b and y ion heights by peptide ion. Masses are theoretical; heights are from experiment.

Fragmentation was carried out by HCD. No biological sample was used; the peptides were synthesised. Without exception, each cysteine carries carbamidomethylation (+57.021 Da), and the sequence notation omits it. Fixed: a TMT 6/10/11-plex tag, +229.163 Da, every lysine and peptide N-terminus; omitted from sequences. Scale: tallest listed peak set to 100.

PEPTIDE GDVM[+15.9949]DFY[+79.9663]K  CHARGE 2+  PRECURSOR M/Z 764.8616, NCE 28
    287.192  14.0 [b1]
    376.276  22.0 [y1]
    402.219  93.0 [b2]
    501.287  33.0 [b3]
    619.305  14.0 [y2]
    648.322  16.0 [b4]
    763.349  76.0 [b5]
    766.374  100.0 [y3]
    881.401  15.0 [y4]
    910.418  5.0 [b6]
    1028.436  10.0 [y5]
    1127.505  20.0 [y6]
    1153.447  4.0 [b7]
    1242.531  3.0 [y7]

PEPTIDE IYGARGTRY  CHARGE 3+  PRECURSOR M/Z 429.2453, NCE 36
    182.081  10.0 [y1]
    338.182  6.0 [y2]
    343.254  79.0 [b1]
    362.198  2.0 [y6^2]
    390.709  30.0 [y7^2]
    395.742  10.0 [b5^2]
    424.253  4.0 [b6^2]
    439.230  9.0 [y3]
    474.777  19.0 [b7^2]
    496.251  58.0 [y4]
    506.318  36.0 [b2]
    563.339  100.0 [b3]
    634.376  21.0 [b4]
    780.411  7.0 [y7]
    943.474  3.0 [y8]

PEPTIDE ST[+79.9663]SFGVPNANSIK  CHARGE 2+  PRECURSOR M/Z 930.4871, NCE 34
    317.202  17.0 [b1]
    376.276  97.0 [y1]
    489.360  13.0 [y2]
    498.216  12.0 [b2]
    576.392  16.0 [y3]
    690.435  17.0 [y4]
    732.317  4.0 [b4]
    761.472  9.0 [y5]
    789.338  9.0 [b5]
    875.515  9.0 [y6]
    888.407  24.0 [b6]
    972.568  100.0 [y7]
    1071.636  6.0 [y8]
    1128.657  14.0 [y9]
    1275.726  5.0 [y10]
    1362.758  15.0 [y11]

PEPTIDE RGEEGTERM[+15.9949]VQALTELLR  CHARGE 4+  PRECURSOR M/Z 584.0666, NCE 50
    175.119  100.0 [y1]
    193.639  9.0 [b1^2]
    222.150  3.0 [b2^2]
    286.671  15.0 [b3^2]
    288.203  14.0 [y2]
    351.193  16.0 [b4^2]
    379.703  10.0 [b5^2]
    382.202  16.0 [b8^3]
    386.271  6.0 [b1]
    401.287  33.0 [y3]
    430.227  18.0 [b6^2]
    443.293  2.0 [b2]
    494.749  31.0 [b7^2]
    506.923  2.0 [b11^3]
    530.330  20.0 [y4]
    572.335  8.0 [b3]
    572.799  7.0 [b8^2]
    631.377  34.0 [y5]
    701.378  8.0 [b4]
    720.382  5.0 [b17^3]
    744.461  15.0 [y6]
    758.399  4.0 [b5]
    815.499  12.0 [y7]
    859.447  3.0 [b6]
    943.557  6.0 [y8]
    988.490  10.0 [b7]
    1042.625  3.0 [y9]

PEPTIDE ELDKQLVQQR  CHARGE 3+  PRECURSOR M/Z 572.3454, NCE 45
    175.119  74.0 [y1]
    303.178  12.0 [y2]
    359.213  53.0 [b1]
    431.236  16.0 [y3]
    472.297  29.0 [b2]
    472.794  53.0 [b4^2]
    530.305  19.0 [y4]
    536.824  100.0 [b5^2]
    564.856  25.0 [y7^2]
    587.324  79.0 [b3]
    593.366  37.0 [b6^2]
    622.370  4.0 [y8^2]
    642.900  9.0 [b7^2]
    643.389  24.0 [y5]
    678.912  6.0 [y9^2]
    706.929  2.0 [b8^2]
    770.959  6.0 [b9^2]
    771.447  19.0 [y6]
    944.582  2.0 [b4]
    1072.640  4.0 [b5]
    1128.705  5.0 [y7]
    1185.724  1.0 [b6]
    1243.732  1.0 [y8]

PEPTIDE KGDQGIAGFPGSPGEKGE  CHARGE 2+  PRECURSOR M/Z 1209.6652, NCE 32
    562.340  29.0 [y3]
    587.428  30.0 [b1]
    644.450  4.0 [b2]
    666.887  6.0 [b9^2]
    691.382  5.0 [y4]
    748.404  4.0 [y5]
    759.477  75.0 [b3]
    787.441  2.0 [b12^2]
    845.457  86.0 [y6]
    864.478  2.0 [b14^2]
    887.535  11.0 [b4]
    928.999  2.0 [b15^2]
    932.489  13.0 [y7]
    944.557  14.0 [b5]
    989.510  6.0 [y8]
    1057.641  26.0 [b6]
    1086.563  100.0 [y9]
    1107.628  22.0 [b16^2]
    1128.678  23.0 [b7]
    1136.139  14.0 [b17^2]
    1185.699  20.0 [b8]
    1233.631  10.0 [y10]
    1290.653  18.0 [y11]
    1332.768  58.0 [b9]
    1361.690  15.0 [y12]
    1474.774  2.0 [y13]
    1486.842  5.0 [b11]
    1531.795  3.0 [y14]
    1573.874  12.0 [b12]
    1659.854  5.0 [y15]
    1856.991  2.0 [b15]

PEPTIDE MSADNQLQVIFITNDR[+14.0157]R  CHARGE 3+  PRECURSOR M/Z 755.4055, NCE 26
    173.121  100.0 [y2^2]
    175.119  14.0 [y1]
    230.635  2.0 [y3^2]
    338.180  2.0 [y5^2]
    345.236  37.0 [y2]
    361.211  9.0 [b1]
    394.722  2.0 [y6^2]
    448.243  5.0 [b2]
    460.263  3.0 [y3]
    468.257  2.0 [y7^2]
    519.280  5.0 [b3]
    524.799  2.0 [y8^2]
    574.333  2.0 [y9^2]
    634.307  18.0 [b4]
    638.362  2.0 [y10^2]
    748.350  4.0 [b5]
    815.955  15.0 [y13^2]
    876.408  12.0 [b6]
    935.506  2.0 [y7]
    952.503  5.0 [y16^2]
    989.492  7.0 [b7]
    1045.549  4.0 [b16^2]
    1048.590  2.0 [y8]
    1117.551  4.0 [b8]
    1216.619  5.0 [b9]
    1919.973  2.0 [b15]

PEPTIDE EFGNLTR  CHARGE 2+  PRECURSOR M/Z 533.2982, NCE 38
    175.119  76.0 [y1]
    276.167  8.0 [y2]
    359.213  32.0 [b1]
    389.251  5.0 [y3]
    503.294  3.0 [y4]
    506.281  18.0 [b2]
    560.315  10.0 [y5]
    563.303  21.0 [b3]
    677.346  100.0 [b4]
    707.383  39.0 [y6]
    790.430  35.0 [b5]
    891.477  21.0 [b6]

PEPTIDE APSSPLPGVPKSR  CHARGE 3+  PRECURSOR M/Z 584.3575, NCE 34
    175.119  12.0 [y1]
    262.151  2.0 [y2]
    301.207  67.0 [b1]
    358.734  22.0 [y4^2]
    408.269  4.0 [y5^2]
    436.779  1.0 [y6^2]
    485.306  100.0 [y7^2]
    572.324  91.0 [b4]
    590.374  22.0 [y9^2]
    619.409  2.0 [y3]
    633.890  10.0 [y10^2]
    677.406  7.0 [y11^2]
    716.462  34.0 [y4]
    725.933  93.0 [y12^2]
    782.461  41.0 [b6]
    788.977  6.0 [b12^2]
    815.530  3.0 [y5]
    872.552  9.0 [y6]
    936.535  6.0 [b8]
    969.604  51.0 [y7]
    1035.604  3.0 [b9]
    1082.688  3.0 [y8]
    1179.741  4.0 [y9]

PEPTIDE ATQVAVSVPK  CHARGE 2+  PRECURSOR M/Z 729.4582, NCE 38
    301.207  20.0 [b1]
    376.276  8.0 [y1]
    402.255  14.0 [b2]
    473.328  100.0 [y2]
    530.314  25.0 [b3]
    572.397  6.0 [y3]
    629.382  17.0 [b4]
    659.429  12.0 [y4]
    700.419  19.0 [b5]
    758.497  5.0 [y5]
    799.488  11.0 [b6]
    829.534  7.0 [y6]
    886.520  12.0 [b7]
    928.603  2.0 [y7]
    985.588  4.0 [b8]
    1056.661  1.0 [y8]
    1157.709  1.0 [y9]

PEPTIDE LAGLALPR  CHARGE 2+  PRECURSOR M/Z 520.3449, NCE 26
    175.119  19.0 [y1]
    272.172  19.0 [y2]
    343.254  54.0 [b1]
    385.256  4.0 [y3]
    414.291  19.0 [b2]
    456.293  5.0 [y4]
    584.397  19.0 [b4]
    626.398  23.0 [y6]
    655.434  46.0 [b5]
    697.436  63.0 [y7]
    768.518  100.0 [b6]
    865.571  5.0 [b7]

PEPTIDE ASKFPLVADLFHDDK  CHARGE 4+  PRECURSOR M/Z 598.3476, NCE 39
    301.207  4.0 [b1]
    372.198  100.0 [y4^2]
    373.252  12.0 [b3^2]
    376.276  33.0 [y1]
    388.239  1.0 [b2]
    445.732  10.0 [y5^2]
    446.786  27.0 [b4^2]
    491.303  23.0 [y2]
    495.313  2.0 [b5^2]
    502.274  6.0 [y6^2]
    551.855  28.0 [b6^2]
    601.389  15.0 [b7^2]
    606.330  32.0 [y3]
    634.029  2.0 [b13^3]
    636.908  6.0 [b8^2]
    672.372  1.0 [b14^3]
    694.421  75.0 [b9^2]
    743.389  11.0 [y4]
    750.963  16.0 [b10^2]
    824.497  1.0 [b11^2]

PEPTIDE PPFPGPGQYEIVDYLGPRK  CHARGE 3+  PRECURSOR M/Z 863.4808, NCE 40
    315.218  5.0 [y3^2]
    327.223  9.0 [b1]
    376.276  100.0 [y1]
    400.271  7.0 [y5^2]
    424.276  6.0 [b2]
    481.803  44.0 [y6^2]
    571.344  78.0 [b3]
    629.430  6.0 [y3]
    686.451  17.0 [y4]
    709.914  7.0 [y10^2]
    725.418  39.0 [b5]
    791.446  12.0 [y11^2]
    799.535  22.0 [y5]
    855.475  6.0 [y12^2]
    879.493  17.0 [b7]
    932.512  24.0 [y14^2]
    961.023  10.0 [y15^2]
    962.598  60.0 [y6]
    1007.551  27.0 [b8]
    1009.549  28.0 [y16^2]
    1077.625  24.0 [y7]
    1170.615  7.0 [b9]
    1176.694  24.0 [y8]
    1289.778  15.0 [y9]
    1299.657  10.0 [b10]
    1418.820  13.0 [y10]
    1581.884  10.0 [y11]

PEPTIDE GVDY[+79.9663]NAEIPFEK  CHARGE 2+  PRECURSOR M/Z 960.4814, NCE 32
    287.192  8.0 [b1]
    376.276  28.0 [y1]
    386.260  14.0 [b2]
    501.287  34.0 [b3]
    505.318  11.0 [y2]
    652.387  4.0 [y3]
    744.317  6.0 [b4]
    749.440  100.0 [y4]
    858.360  8.0 [b5]
    862.524  15.0 [y5]
    929.397  8.0 [b6]
    991.566  7.0 [y6]
    1058.439  34.0 [b7]
    1062.603  6.0 [y7]
    1171.523  40.0 [b8]
    1176.646  3.0 [y8]
    1415.645  2.0 [b10]
    1419.676  7.0 [y9]
    1534.703  3.0 [y10]
    1544.687  4.0 [b11]